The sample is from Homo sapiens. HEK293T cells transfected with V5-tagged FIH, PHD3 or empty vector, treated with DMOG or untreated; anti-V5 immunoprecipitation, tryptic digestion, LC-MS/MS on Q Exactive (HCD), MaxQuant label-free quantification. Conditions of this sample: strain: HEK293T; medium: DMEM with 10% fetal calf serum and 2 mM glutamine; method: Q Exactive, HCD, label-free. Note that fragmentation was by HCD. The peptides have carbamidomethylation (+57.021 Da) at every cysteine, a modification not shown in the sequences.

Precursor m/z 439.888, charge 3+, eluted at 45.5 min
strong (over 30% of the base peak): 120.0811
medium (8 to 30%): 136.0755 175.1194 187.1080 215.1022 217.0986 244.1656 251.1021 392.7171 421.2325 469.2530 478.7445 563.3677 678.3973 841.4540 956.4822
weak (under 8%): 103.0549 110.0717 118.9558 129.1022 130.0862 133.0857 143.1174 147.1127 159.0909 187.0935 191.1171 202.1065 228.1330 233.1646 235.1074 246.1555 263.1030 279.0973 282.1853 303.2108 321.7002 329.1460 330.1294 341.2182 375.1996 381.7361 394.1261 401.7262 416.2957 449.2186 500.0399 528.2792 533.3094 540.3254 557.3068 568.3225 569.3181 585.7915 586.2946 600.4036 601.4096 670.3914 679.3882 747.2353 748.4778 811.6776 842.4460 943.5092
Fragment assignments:
- y1, 175.1194
- y2, 303.2108
- y3, 416.2957
- y4, 563.3677
- y4(2+), 282.1853
- y5, 678.3973
- y6, 841.4540
- y6(2+), 421.2325
- y7, 956.4822
- y7(2+), 478.7445
- y8(2+), 528.2792
- y9(2+), 585.7915
- b2, 263.1030
- a2, 235.1074
- internal-DV-CO, 187.1080
- internal-DV, 215.1022
- internal-DY-CO, 251.1021
- internal-DY, 279.0973
- internal-DVD, 330.1294
- internal-DYD, 394.1261
- imm(F), 120.0811
- imm(Y), 136.0755
Peptide call: FDVDYDFLKR
Certainty: 0.99
Mods: none
Molecular formula: C62H88N14O18
Intensity explained: 62%
Bonds covered: 9 of 9
Protein: Inter-alpha-trypsin inhibitor heavy chain H2 (ITIH2, P19823)
Location: 455-464
Species: Homo sapiens
Observed mass: 1316.642 Da